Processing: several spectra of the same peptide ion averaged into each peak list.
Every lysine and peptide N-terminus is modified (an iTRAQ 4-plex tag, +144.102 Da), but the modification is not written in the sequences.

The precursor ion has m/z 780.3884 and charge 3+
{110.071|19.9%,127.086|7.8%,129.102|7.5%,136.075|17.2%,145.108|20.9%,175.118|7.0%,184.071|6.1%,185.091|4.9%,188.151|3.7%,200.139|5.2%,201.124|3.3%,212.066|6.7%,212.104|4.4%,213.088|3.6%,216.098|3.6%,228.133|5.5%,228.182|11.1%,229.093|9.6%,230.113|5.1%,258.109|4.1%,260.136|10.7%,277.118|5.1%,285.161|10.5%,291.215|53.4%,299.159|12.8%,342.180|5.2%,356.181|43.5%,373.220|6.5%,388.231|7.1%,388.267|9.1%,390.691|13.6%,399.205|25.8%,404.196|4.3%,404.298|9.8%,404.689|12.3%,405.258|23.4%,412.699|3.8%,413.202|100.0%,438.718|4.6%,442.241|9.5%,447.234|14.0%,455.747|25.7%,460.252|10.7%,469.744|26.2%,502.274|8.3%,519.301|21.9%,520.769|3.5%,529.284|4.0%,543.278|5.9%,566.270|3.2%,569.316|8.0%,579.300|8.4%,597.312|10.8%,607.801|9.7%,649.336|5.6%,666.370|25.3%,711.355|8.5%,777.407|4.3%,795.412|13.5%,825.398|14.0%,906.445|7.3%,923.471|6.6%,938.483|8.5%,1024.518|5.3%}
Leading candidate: DISHNNIFETTQEFNNK, probability 0.99
Chemical formula: C96[13C]6H155N27[15N]2O34; Calculated mass: 2338.1433 Da; Explained intensity: 73%; Backbone bonds with an ion: 16 of 16; Residues the ladder does not order: none
Fragment annotation: Imm-H (110.071), tag ion (145.108), internal-NI-CO (200.139), internal-IS (201.124), internal-TQ-H2O (212.104), internal-NI (228.133), internal-NN (229.093), internal-TQ (230.113), internal-QE (258.109), b1 (260.136), internal-FE (277.118), y1 (291.215), b4^2 (299.159), internal-NNI (342.180), b5^2 (356.181), b2 (373.220), y2-NH3 (388.231), b6-H2O^2 (404.196), b6-NH3^2 (404.689), y2 (405.258), b6^2 (413.202), b3-H2O (442.241), b3 (460.252), b7^2 (469.744), y3-NH3 (502.274), y3 (519.301), b8^2 (543.278), a4 (569.316), b4-H2O (579.300), b4 (597.312), b9^2 (607.801), y4 (666.370), b5 (711.355), y5-H2O (777.407), y5 (795.412), b6 (825.398), y6-NH3 (906.445), y6 (923.471), b7 (938.483), y7 (1024.518)

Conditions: The sample under study is from Plasmodium falciparum. Fragmentation used: HCD.